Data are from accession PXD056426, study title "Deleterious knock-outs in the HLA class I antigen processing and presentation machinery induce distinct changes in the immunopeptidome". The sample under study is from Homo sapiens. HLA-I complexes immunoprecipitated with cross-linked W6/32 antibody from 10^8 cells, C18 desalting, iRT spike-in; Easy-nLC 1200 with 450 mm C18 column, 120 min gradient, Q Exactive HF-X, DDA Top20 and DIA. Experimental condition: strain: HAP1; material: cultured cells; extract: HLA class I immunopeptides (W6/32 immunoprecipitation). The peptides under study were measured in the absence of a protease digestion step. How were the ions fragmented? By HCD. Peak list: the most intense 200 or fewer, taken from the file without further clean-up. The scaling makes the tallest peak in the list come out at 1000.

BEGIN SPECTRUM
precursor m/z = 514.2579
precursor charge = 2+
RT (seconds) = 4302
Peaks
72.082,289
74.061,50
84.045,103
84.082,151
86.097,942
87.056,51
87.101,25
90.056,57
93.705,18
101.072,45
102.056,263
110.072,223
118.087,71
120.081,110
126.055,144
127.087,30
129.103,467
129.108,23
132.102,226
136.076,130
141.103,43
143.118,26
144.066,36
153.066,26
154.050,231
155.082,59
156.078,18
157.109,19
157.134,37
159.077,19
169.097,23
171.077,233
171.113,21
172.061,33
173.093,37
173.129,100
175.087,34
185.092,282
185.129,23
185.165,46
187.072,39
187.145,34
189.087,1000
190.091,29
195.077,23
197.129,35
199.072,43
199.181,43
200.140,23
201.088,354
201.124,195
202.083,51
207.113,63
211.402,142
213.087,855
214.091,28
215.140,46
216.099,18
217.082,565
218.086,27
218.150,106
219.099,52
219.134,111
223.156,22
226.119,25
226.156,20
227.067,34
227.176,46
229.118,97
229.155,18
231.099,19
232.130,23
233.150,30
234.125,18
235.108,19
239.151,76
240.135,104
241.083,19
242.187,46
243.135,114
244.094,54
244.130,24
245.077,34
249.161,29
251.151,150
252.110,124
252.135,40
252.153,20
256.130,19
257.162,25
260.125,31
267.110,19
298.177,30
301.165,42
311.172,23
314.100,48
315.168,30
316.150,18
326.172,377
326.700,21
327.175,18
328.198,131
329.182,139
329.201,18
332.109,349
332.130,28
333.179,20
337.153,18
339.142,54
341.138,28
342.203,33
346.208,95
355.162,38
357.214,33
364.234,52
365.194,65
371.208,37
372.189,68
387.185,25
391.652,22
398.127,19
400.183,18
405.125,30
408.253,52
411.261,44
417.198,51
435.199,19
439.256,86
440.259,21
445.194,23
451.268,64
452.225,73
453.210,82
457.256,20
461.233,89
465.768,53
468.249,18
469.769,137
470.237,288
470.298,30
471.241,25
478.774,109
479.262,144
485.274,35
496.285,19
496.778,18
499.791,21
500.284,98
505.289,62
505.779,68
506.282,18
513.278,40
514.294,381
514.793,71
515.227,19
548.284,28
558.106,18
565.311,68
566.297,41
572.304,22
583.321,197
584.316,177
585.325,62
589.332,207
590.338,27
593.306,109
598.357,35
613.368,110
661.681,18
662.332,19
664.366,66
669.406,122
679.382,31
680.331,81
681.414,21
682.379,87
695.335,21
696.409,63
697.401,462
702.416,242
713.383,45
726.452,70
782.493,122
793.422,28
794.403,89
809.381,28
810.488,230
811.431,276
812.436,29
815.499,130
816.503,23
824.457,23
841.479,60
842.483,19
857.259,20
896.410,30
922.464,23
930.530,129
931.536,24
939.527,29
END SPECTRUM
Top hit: SEDILHNSL, 99%
Mods: none
Chemical formula: C43H70N12O17
Precursor error: +3.0 ppm
Intensity explained: 34%
Backbone bonds with an ion: 7 of 8
Protein: Breast cancer type 2 susceptibility protein (BRCA2, P51587)
Organism: Homo sapiens
Measured neutral mass: 1026.501 Da
Stretches of unproven order: S1-E2
Annotation: 132.102 y_1; 219.134 y_2; 333.179 y_3; 470.237 y_4; 583.321 y_5; 696.409 y_6; 811.431 y_7; 217.082 b_2; 332.109 b_3; 445.194 b_4; 695.335 b_6; 809.381 b_7; 896.410 b_8; 201.124 y_2-H2O; 315.168 y_3-H2O; 316.150 y_3-NH3; 452.225 y_4-H2O; 453.210 y_4-NH3; 565.311 y_5-H2O; 566.297 y_5-NH3; 679.382 y_6-NH3; 793.422 y_7-H2O; 794.403 y_7-NH3; 922.464 y_8-H2O; 199.072 b_2-H2O; 314.100 b_3-H2O; 189.087 a_2; 417.198 a_4; 339.142 int HNS; 342.203 int DIL; 364.234 int ILH; 365.194 int LHN; 479.262 int DILH; 84.045 immonium E-H2O; 86.097 immonium L/I; 87.056 immonium N; 102.056 immonium E; 110.072 immonium H; 87.101 immonium L/I isotope; 190.091 a_2 isotope; 218.086 b_2 isotope; 471.241 y_4 isotope; 812.436 y_7 isotope